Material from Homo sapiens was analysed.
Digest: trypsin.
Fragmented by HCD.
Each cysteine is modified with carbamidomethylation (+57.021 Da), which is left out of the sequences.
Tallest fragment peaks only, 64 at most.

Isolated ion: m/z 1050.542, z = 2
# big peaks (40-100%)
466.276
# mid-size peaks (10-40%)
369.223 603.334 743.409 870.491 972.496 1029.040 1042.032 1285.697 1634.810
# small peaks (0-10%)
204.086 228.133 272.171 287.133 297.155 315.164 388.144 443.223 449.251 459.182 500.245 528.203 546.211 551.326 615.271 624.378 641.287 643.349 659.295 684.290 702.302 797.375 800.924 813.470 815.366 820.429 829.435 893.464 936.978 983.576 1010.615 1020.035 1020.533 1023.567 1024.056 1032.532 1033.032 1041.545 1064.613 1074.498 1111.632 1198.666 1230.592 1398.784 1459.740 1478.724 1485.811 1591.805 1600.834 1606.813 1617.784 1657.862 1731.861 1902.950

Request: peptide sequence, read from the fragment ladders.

The precursor appears at m/z 1050.542 with charge 2+; its neutral mass is 2099.069 Da.

From the C-terminus, the y series, with water plus one proton (19.018) as its origin:
y2 272.171: +253.153 = a gap that could be P + R
y3 369.223: +97.052 = P
y4 466.276: +97.053 = P
y5 603.334: +137.058 = H
y7 813.470: +210.136 = a gap that could be L/I + P
y8 870.491: +57.021 = G
y9 983.576: +113.085 = L/I
y10 1111.632: +128.056 = Q
y11 1198.666: +87.034 = S
y12 1285.697: +87.031 = S
y13 1398.784: +113.087 = L/I
y14 1485.811: +87.027 = S
y15 1600.834: +115.023 = D
y16 1657.862: +57.028 = G
The last y ion falls 442.21 short of MH+, which corresponds to a stretch of undetermined residues

We read the b series from the N-terminus, starting from a proton (1.007):
b2 228.133: +227.126 = a gap that could be A + R, or L/I + N, or Q + V
b3 315.164: +87.031 = S
b4 443.223: +128.059 = Q
b5 500.245: +57.022 = G
b6 615.271: +115.026 = D
b7 702.302: +87.031 = S
b? 1230.592: +528.290 = a stretch of undetermined residues
b? 1634.810: +404.218 = a stretch of undetermined residues
b? 1731.861: +97.051 = P
From the final b ion to the whole peptide (MH+ minus water): 350.21 = a stretch of undetermined residues

Reading, N- to C-terminus: [227.126 Da]SQGDSLSSQLG[210.136 Da]HPP[253.153 Da] (unresolved stretches are given as masses). I and L are not distinguished.

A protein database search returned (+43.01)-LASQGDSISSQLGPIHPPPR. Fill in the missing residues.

The gap of 227.126 is (+43.01)-LA, calculated 227.127.
The gap of 210.136 is PI, calculated 210.137.
The gap of 253.153 is PR, calculated 253.154.
Total: 2099.076 Da calculated, 2099.069 Da from the precursor.

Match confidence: 99%
Interpreted peaks:
228.13 → b2
272.17 → y2
287.13 → internal ASQ
297.16 → b3-H2O
315.16 → b3
369.22 → y3
388.14 → internal SQGD
443.22 → b4
449.25 → y4-NH3
466.28 → y4
500.25 → b5
603.33 → y5
615.27 → b6
643.35 → y12^2
684.29 → b7-H2O
702.30 → b7
743.41 → y14^2
797.38 → b8-H2O
800.92 → y15^2
813.47 → y7
820.43 → y16-H2O^2
829.44 → y16^2
870.49 → y8
893.46 → y17^2
936.98 → y18^2
972.50 → y19^2
983.58 → y9
1041.55 → precursor-H2O^2
1042.03 → precursor-NH3^2
1111.63 → y10
1198.67 → y11
1230.59 → b12
1285.70 → y12
1398.78 → y13
1485.81 → y14
1600.83 → y15
1606.81 → a16
1617.78 → b16-NH3
1634.81 → b16
1657.86 → y16
1731.86 → b17